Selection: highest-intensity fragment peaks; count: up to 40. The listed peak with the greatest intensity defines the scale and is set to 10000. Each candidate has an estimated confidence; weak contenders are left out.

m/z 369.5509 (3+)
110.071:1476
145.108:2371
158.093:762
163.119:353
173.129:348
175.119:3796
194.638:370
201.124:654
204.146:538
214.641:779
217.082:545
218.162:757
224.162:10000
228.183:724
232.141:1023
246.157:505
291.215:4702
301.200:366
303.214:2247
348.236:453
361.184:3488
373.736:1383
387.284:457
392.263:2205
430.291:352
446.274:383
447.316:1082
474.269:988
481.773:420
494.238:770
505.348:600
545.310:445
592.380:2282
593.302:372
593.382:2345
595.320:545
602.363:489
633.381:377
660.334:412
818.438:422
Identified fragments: 175.12 [y1 +R]; 447.32 [y2 +K[iTRAQ4plex]]; 224.16 [y2^2]; 633.38 [y4 +AD]; 373.74 [y5^2 +L]; 246.16 [b1 +[iTRAQ4plex]-T]; 361.18 [b2 +D]; 474.27 [b3 +L]; 545.31 [b4 +A]; 660.33 [b5 +D]; 158.09 [y1-NH3]; 430.29 [y2-NH3]; 218.16 [a1]; 446.27 [a3]; 145.11 [whole tag]
Assignment: [iTRAQ4plex]-TDLADK[iTRAQ4plex]R, 99%
Molecular formula: C41[13C]6H83N13[15N]2O15 | Theoretical neutral mass: 1105.6335 Da | Error: -2.4 ppm | Bond coverage: 6 of 6 | Measured neutral mass: 1105.631 Da | Order not fixed by the main ion series: none

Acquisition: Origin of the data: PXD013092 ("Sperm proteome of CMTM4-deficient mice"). Material from Mus musculus was analysed. Conditions of this sample: material: sperm; itraq mix: Cmtm4 knockout and wild type. The digest was prepared with trypsin. Instrument for these spectra: Q Exactive.